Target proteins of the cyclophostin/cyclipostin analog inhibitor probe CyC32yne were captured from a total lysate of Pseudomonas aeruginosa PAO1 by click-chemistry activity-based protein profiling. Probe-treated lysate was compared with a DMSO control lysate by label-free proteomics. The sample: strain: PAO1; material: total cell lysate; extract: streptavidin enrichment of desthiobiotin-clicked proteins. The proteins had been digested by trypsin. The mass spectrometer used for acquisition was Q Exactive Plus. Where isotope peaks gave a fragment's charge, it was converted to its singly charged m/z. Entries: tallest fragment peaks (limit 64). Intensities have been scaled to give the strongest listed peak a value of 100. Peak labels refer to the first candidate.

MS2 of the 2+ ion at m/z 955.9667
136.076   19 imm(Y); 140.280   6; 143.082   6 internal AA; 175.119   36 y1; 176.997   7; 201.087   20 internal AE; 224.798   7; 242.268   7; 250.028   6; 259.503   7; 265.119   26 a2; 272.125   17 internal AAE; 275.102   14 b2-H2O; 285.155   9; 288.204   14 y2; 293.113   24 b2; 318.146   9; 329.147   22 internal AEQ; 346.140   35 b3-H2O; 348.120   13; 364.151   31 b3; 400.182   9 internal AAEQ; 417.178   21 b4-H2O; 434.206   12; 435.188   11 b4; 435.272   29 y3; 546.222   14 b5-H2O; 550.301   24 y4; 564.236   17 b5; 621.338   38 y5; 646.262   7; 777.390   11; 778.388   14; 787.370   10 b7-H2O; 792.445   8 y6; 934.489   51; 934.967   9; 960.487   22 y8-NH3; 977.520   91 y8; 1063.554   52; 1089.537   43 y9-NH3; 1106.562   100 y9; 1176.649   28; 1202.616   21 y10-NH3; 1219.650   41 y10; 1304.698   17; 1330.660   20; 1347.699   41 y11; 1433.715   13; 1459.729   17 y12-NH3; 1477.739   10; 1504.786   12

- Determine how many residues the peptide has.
  It contains 16 residues.

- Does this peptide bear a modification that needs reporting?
  Yes, this peptide has carbamylation on K11.

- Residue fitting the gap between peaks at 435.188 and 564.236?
  Difference 129.048, in line with glutamate (E) (residue mass 129.043).

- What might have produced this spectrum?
  EYAAEQIEGQK[Carbamyl]ADFIR
Match probability: 90%

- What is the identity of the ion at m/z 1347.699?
  m/z 1347.699: y11, the last 11 residues (QIEGQKADFIR), charge 1+.